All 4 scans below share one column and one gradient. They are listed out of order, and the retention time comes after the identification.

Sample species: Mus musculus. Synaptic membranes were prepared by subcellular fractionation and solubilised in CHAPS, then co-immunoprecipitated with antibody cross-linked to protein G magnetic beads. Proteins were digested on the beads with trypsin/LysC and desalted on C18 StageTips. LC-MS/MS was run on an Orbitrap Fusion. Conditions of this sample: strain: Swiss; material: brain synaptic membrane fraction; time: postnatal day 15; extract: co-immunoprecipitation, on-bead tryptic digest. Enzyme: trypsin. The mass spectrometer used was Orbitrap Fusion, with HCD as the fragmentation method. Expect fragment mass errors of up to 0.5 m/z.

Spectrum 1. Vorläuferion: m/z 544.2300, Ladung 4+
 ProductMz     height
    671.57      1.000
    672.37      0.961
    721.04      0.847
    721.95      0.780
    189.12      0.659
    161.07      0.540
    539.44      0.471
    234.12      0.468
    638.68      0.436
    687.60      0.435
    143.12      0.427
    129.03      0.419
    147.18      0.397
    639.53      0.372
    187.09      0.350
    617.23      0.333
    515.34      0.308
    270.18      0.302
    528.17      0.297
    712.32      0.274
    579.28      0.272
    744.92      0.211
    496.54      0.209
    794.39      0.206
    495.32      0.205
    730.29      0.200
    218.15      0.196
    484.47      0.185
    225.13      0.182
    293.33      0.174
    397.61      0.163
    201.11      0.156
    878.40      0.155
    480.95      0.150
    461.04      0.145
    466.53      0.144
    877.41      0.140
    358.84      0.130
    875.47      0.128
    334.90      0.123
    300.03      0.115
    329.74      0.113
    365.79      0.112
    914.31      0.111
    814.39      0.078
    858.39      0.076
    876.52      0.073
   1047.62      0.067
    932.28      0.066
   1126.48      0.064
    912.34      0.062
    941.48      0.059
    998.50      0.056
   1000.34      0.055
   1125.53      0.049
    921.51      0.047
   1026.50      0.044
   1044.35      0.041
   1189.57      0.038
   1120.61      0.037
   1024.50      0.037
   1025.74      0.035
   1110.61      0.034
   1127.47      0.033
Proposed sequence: LM[Oxidation]DRFDFGEDSEHSEESK, 0.99
Peak annotations:
ion	m/z
y1-H2O	129.03
y1	147.18
y2	234.12
y6 2+	358.84
b6 2+	397.61
y12 3+	461.04
b4-NH3 or y9-H2O 2+	515.34
y5	579.28
y11 2+	617.23
y16 3+	638.68
y17 3+	687.60
b12-H2O 2+	721.04
b12 2+	730.29
b6	794.39
y8-H2O	914.31
y8	932.28
b7	941.48
b8	998.50
y9	1047.62
Recorded at 25.7 min

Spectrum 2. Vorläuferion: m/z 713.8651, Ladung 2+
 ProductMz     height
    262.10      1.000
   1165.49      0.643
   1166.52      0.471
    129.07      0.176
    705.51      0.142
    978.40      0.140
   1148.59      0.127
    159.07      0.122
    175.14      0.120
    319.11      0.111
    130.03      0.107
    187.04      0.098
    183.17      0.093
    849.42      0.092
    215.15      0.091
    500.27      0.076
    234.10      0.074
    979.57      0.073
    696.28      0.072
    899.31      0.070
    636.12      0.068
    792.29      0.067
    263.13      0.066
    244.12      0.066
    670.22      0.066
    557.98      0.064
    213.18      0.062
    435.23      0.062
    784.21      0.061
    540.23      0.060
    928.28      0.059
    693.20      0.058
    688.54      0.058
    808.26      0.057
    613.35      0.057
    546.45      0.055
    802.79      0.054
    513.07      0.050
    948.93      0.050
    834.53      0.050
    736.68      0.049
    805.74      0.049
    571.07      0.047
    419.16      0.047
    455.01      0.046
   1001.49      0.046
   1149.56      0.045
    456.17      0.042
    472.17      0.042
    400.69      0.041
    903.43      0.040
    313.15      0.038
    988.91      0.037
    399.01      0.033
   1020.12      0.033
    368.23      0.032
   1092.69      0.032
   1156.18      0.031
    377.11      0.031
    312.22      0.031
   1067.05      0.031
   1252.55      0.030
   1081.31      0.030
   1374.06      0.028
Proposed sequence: NFGIWLRYDSR, 0.99
Peak annotations:
ion	m/z
imm(W)	159.07
y1	175.14
a2	234.10
y2 or b2	262.10
b3	319.11
y3	377.11
y4	540.23
y5	696.28
y6-NH3	792.29
y7-NH3	978.40
y7-NH3 iso1	979.57
b9-NH3 or y9-NH3	1148.59
y9 or b9	1165.49
b10	1252.55
Recorded at 55.2 min

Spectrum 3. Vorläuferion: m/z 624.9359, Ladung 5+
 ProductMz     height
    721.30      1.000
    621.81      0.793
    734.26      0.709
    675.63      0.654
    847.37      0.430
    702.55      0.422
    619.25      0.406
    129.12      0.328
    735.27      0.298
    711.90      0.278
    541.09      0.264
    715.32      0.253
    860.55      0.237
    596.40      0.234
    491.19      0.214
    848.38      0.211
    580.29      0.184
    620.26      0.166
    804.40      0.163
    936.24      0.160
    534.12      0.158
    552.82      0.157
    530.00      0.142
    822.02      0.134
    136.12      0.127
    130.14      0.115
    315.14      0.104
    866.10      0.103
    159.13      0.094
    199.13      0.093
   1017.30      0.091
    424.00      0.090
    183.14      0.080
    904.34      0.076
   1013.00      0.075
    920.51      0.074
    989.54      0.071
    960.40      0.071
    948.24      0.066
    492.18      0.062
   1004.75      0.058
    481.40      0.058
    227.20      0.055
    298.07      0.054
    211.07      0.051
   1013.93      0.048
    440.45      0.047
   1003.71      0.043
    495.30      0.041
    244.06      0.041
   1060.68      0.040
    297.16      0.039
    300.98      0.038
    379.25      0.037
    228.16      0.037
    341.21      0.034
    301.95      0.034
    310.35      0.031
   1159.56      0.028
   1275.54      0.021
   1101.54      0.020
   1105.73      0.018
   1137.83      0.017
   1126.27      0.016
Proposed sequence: KGEPLGPRGPDSPLLQRPQHLIDQGQMR, 0.99
Peak annotations:
ion	m/z
b3-H2O	297.16
b3-NH3	298.07
y5 2+	310.35
b3	315.14
y4	491.19
y4 iso1	492.18
b10 2+	495.30
b11 2+	552.82
b12 2+	596.40
y5	619.25
y5 iso1	620.26
b19 3+	675.63
b20 3+	721.30
y6	734.26
y6 iso1	735.27
b16 2+	822.02
y7	847.37
y7 iso1	848.38
y14 2+	860.55
y23 3+	866.10
y25 3+	936.24
y8	960.40
b10	989.54
b19-H2O 2+	1003.71
Recorded at 37.8 min

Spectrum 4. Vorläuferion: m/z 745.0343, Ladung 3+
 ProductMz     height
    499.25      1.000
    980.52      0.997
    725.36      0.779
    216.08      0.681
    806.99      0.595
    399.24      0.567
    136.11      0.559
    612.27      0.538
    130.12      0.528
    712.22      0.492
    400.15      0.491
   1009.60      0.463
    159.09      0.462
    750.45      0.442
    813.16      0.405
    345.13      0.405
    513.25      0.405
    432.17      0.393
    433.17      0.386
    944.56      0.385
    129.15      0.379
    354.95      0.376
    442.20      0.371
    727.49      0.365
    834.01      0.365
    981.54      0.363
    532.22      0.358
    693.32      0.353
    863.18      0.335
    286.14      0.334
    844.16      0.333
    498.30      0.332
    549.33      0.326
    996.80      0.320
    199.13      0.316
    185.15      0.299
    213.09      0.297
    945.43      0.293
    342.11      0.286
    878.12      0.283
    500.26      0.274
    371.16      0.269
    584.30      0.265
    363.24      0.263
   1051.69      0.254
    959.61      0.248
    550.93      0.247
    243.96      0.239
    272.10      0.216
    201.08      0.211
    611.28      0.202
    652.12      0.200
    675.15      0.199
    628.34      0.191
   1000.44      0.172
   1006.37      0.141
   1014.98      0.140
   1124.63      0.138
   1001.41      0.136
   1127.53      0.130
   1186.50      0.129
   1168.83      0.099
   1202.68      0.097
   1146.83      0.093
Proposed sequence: SQEYLLDEGM[Oxidation]APGTPPKEVR, 0.99
Peak annotations:
ion	m/z
imm(Y)	136.11
b2	216.08
b3	345.13
y6 2+	363.24
y5-NH3	611.28
y5 or y12 2+	628.34
y13 2+	693.32
y6	725.36
y14 2+	750.45
y15 2+	806.99
y16 2+	863.18
y9	980.52
y9 iso1	981.54
y18-H2O 2+	1000.44
y18 2+	1009.60
y10	1051.69
Recorded at 39.7 min